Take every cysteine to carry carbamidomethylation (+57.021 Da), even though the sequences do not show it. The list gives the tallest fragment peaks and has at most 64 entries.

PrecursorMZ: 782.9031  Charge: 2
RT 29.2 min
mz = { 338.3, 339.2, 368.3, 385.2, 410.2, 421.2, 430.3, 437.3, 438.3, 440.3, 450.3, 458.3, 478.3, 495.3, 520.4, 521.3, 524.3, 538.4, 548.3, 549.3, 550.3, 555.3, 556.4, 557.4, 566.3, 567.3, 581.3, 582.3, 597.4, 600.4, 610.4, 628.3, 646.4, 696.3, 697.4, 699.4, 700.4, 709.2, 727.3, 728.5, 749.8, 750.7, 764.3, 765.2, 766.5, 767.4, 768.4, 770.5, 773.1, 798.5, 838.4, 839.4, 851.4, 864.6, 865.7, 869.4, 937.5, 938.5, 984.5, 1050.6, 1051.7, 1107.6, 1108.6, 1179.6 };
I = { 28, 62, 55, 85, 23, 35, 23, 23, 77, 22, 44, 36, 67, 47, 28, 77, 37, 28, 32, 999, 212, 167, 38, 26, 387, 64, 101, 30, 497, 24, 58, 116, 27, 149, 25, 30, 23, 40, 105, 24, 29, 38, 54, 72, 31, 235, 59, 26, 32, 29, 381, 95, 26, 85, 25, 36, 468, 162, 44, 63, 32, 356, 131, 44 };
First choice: VGDSVGIVAADGSVYR - almost certain
Molecular formula: C67H109N19O24
Calculated monoisotopic mass: 1563.7893 Da
Matched intensity: 46%
Bond coverage: 10 of 15
Observed mass: 1563.792 Da
Residues whose order the peaks leave open: V1-V5, Y15-R16
Annotated peaks: y2 at 338.3, a5 at 430.3, y3 at 437.3, b5-H2O at 440.3, b5 at 458.3, y4 at 524.3, y5 at 581.3, y5 isotope at 582.3, a7 at 600.4, b7-H2O at 610.4, b7 at 628.3, y6 at 696.3, y6 isotope at 697.4, a8 at 699.4, b8 at 727.3, b8 isotope at 728.5, y7 at 767.4, y7 isotope at 768.4, a9 at 770.5, b9 at 798.5, y8 at 838.4, y8 isotope at 839.4, b10-H2O at 851.4, b10 at 869.4, y9 at 937.5, y9 isotope at 938.5, b11 at 984.5, y10 at 1050.6, y10 isotope at 1051.7, y11 at 1107.6, y11 isotope at 1108.6

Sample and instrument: Source organism: Mycobacterium tuberculosis variant bovis BCG. Recorded for this sample: strain: BCG; material: membrane vesicles; extract: SDS-PAGE in-gel tryptic digest. The sample was digested using trypsin. Note that the instrument was LTQ Orbitrap Velos Pro. The fragment scans are low resolution (about ±0.5 m/z).